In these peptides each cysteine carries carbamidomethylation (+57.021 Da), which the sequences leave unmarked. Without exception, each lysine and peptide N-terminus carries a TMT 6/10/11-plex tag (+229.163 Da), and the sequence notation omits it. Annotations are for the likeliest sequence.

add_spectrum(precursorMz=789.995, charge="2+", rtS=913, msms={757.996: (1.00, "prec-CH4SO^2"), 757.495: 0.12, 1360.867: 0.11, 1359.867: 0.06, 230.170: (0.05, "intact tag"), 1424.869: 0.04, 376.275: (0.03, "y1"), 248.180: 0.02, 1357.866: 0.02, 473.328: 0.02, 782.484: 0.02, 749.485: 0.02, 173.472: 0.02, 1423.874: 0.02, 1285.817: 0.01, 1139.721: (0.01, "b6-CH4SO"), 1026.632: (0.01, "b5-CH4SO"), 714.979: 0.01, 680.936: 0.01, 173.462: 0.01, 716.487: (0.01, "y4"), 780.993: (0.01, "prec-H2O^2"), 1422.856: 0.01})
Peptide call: M(ox)KENLLK
Match confidence: good
PTMs: oxidation on M1 | Molecular formula: C62[13C]12H130N13[15N]3O18S | Theoretical neutral mass: 1577.9783 Da | Explained intensity: 68% | Bond coverage: 2 of 6 | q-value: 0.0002 | Organism: Chaetomium thermophilum | Measured neutral mass: 1577.975 Da | Order not shown by the fragments: M1-E3, N4-L6

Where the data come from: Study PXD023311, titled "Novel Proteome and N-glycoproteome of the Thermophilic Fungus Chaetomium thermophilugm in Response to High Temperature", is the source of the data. The sample material stems from Thermochaetoides thermophila. Digestion enzyme: trypsin. Peptides were fragmented with HCD and the spectra were recorded on Q Exactive Plus.